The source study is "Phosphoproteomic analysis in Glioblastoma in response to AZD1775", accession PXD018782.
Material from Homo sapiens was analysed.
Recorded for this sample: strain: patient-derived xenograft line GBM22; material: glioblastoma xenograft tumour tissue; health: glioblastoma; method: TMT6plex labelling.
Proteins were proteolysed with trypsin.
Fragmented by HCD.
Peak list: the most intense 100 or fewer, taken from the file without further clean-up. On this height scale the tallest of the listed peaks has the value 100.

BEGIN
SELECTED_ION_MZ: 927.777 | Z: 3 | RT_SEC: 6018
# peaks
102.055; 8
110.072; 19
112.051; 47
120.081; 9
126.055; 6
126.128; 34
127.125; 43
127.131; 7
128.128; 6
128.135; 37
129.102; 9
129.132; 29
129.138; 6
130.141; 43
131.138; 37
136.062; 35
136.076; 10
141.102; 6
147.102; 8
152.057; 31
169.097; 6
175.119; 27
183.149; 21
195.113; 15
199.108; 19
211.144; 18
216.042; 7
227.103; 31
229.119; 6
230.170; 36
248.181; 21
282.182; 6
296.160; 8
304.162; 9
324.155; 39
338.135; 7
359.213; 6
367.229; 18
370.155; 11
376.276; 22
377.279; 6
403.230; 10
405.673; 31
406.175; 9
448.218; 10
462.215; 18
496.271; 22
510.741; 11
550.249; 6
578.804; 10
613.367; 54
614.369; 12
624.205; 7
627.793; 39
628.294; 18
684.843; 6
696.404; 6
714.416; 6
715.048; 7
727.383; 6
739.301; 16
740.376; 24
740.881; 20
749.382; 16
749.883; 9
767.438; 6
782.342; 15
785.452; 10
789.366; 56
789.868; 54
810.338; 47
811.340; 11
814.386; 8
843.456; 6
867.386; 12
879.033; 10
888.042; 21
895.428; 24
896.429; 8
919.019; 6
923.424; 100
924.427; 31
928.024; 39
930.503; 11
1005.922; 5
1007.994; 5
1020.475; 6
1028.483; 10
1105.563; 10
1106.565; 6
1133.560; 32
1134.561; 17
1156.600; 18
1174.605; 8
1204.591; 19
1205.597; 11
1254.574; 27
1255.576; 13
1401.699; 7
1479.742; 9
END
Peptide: (+229.16)-HEY(+79.97)ALPLAPPEPEYAT(+79.97)PIVER
Estimated confidence: 99%
Lower-ranked matches: -
PTMs: a TMT 6/10/11-plex tag on the N-terminus, phosphorylation on Y3 and phosphorylation on T16 | Monoisotopic mass: 2780.3067 Da | Observed mass: 2780.309 Da | Stretches of unproven order: P9-E11, P12-E13, Y14-T16, P17-I18
Labelled peaks:
923.424,b5
789.366,y13²⁺
789.868,y13²⁺ iso1
613.367,y5
810.338,b4
130.141,tag reporter
127.125,tag reporter
627.793,y10²⁺
324.155,PPE internal
131.138,tag reporter
128.135,tag reporter
230.170,whole tag
126.128,tag reporter
1133.560,b7
227.103,PE internal
405.673,b4²⁺
924.427,b5 iso1
129.132,tag reporter
175.119,y1
1254.574,y10
895.428,a5
740.376,y13-H3PO4²⁺
496.271,b2
183.149,LP-CO internal
740.881,y13-H3PO4²⁺ iso1
199.108,PE-CO internal
110.072,imm(H)
1204.591,b8
628.294,y10²⁺ iso1
462.215,b5²⁺
1156.600,y10-H3PO4
367.229,b1
211.144,LP internal
1134.561,b7 iso1
739.301,b3
195.113,PP internal
782.342,a4
1255.576,y10 iso1
614.369,y5 iso1
510.741,b6²⁺
930.503,y8-H3PO4
370.155,b3²⁺
811.340,b4 iso1
1205.597,b8 iso1
403.230,y3
136.076,imm(Y)
578.804,y10-H3PO4²⁺
1105.563,a7
1028.483,y8
1479.742,y13-H3PO4
304.162,y2
406.175,b4²⁺ iso1
896.429,a5 iso1
102.055,imm(E)
216.042,imm(Y(ph))
127.131,tag reporter
282.182,ALP internal
767.438,y7-H3PO4
550.249,PPEPE internal
141.102,AP-CO internal
1020.475,b6
229.119,VE internal
129.138,tag reporter
169.097,AP internal
696.404,y6-H3PO4
128.128,tag reporter
1106.565,a7 iso1